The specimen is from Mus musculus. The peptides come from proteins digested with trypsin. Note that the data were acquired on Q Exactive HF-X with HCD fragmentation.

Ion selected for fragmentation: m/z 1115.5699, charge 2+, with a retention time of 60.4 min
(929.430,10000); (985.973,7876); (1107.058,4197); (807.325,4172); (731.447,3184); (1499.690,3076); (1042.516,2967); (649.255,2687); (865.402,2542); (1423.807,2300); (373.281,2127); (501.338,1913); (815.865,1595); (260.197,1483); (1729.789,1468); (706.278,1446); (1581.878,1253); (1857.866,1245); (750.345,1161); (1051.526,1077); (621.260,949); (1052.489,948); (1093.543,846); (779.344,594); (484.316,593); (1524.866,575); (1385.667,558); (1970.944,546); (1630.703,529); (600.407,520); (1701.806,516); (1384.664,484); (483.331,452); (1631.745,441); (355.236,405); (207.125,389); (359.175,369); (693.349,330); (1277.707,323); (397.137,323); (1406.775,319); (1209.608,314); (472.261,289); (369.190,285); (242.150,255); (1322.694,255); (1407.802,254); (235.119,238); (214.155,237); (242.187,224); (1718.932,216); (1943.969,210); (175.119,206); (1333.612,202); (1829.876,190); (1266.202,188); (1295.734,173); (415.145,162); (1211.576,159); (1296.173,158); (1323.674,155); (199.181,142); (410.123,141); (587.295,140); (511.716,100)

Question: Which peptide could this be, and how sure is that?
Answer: [Gln->pyro-Glu]-QESSPHGTPQRPVDMVQLLK
Estimated confidence: 99%
Runners-up: none close

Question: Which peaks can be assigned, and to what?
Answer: 207.125 (PH-CO internal), 214.155 (QL-CO internal), 235.119 (PH internal), 242.150 (QL internal), 242.187 (y2-H2O+), 260.197 (y2+), 355.236 (QLL internal), 359.175 (MVQ internal), 373.281 (y3+), 397.137 (b4-H2O+), 415.145 (b4+), 472.261 (MVQL internal), 483.331 (y4-H2O+), 484.316 (y4-NH3+), 501.338 (y4+), 600.407 (y5+), 621.260 (a6+), 649.255 (b6+), 706.278 (b7+), 731.447 (y6+), 750.345 (b14++), 807.325 (b8+), 815.865 (b15++), 865.402 (b16++), 929.430 (b17++), 985.973 (b18++), 1042.516 (b19++), 1107.058 (parent-NH3++), 1384.664 (b13+), 1385.667 (b13+ isotope), 1406.775 (y12-NH3+), 1423.807 (y12+), 1499.690 (b14+), 1524.866 (y13+), 1581.878 (y14+), 1701.806 (a16+), 1718.932 (y15+), 1729.789 (b16+), 1857.866 (b17+), 1970.944 (b18+)

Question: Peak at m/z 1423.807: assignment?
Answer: For m/z 1423.807, the assignment is y12+: the last 12 residues (PQRPVDMVQLLK), charge 1+.

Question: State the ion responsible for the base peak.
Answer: The signal at m/z 929.430 corresponds to b17++, namely the first 17 residues (QESSPHGTPQRPVDMVQ), charge 2+.

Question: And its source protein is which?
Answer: Msx2-interacting protein (Spen, Q62504), residues 3464 to 3483.

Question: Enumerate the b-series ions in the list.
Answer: b4, b6, b7, b8, b13, b14, b15, b16, b17, b18 and b19.